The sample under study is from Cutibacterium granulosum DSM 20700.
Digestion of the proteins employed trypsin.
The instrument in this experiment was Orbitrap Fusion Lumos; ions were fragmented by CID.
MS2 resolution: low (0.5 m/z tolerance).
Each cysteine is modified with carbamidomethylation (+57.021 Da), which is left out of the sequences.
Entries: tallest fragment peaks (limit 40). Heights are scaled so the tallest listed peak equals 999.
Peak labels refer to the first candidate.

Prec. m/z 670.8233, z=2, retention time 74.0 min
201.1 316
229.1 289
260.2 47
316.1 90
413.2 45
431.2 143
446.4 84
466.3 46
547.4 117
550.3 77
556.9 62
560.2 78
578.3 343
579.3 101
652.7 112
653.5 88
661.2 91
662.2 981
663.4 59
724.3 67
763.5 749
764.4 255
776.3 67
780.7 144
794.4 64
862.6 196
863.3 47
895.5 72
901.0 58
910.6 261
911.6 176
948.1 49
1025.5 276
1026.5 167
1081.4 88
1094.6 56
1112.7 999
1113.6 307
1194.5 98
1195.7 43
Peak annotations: {"201.1": "a2", "229.1": "b2", "260.2": "y2", "316.1": "b3", "413.2": "b4-H2O", "431.2": "b4", "446.4": "y3", "547.4": "y4", "550.3": "a5", "556.9": "y9++", "560.2": "b5-H2O", "578.3": "b5", "579.3": "b5 isotope", "662.2": "prec-H2O++", "763.5": "y6", "764.4": "y6 isotope", "776.3": "b7-H2O", "794.4": "b7", "895.5": "b8", "910.6": "y7", "911.6": "y7 isotope", "1025.5": "y8", "1026.5": "y8 isotope", "1081.4": "b9", "1094.6": "y9-H2O", "1112.7": "y9", "1113.6": "y9 isotope", "1194.5": "b10", "1195.7": "b10 isotope"}
Putative peptide: DLSDFTDTWLK (confidence 0.99)
Mods: none
Bonds covered: 8 of 10
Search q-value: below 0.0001
Neutral mass: 1339.632 Da
Residues the ladder does not order: D1-L2, T6-D7